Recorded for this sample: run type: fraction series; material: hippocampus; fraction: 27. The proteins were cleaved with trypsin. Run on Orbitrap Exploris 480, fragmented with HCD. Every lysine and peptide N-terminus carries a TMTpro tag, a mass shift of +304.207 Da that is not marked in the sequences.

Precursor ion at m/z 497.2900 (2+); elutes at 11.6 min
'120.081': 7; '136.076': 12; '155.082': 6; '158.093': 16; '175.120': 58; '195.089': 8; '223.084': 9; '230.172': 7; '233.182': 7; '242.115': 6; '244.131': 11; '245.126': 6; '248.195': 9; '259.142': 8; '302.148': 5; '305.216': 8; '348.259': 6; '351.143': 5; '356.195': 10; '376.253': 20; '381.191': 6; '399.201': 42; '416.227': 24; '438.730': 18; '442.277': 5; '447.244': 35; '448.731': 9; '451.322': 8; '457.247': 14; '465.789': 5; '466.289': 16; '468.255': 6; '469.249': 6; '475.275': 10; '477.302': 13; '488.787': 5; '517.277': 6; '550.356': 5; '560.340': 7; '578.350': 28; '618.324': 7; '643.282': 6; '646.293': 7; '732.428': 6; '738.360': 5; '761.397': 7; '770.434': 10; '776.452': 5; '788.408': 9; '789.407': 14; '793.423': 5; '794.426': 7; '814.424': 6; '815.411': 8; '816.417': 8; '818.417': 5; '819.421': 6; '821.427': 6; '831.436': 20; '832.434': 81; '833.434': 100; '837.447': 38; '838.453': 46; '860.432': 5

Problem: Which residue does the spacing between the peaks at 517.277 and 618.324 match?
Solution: The residue matching the gap of 101.047 is threonine (T), residue mass 101.048.

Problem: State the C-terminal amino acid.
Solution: Arginine, symbol R.

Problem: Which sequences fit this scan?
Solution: ATTPGSR - good

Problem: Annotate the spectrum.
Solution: y1 175.120, y4-NH3 399.201, b3 578.350, y4 416.227, b1 376.253, y1-NH3 158.093, b2 477.302, whole tag 305.216, y5++ 259.142, b3-H2O 560.340, y6 618.324, y5 517.277, PGS internal 242.115, a1 348.259, y2-NH3 245.126, b5 732.428, y3-NH3 302.148, a3 550.356

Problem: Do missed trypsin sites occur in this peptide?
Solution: None.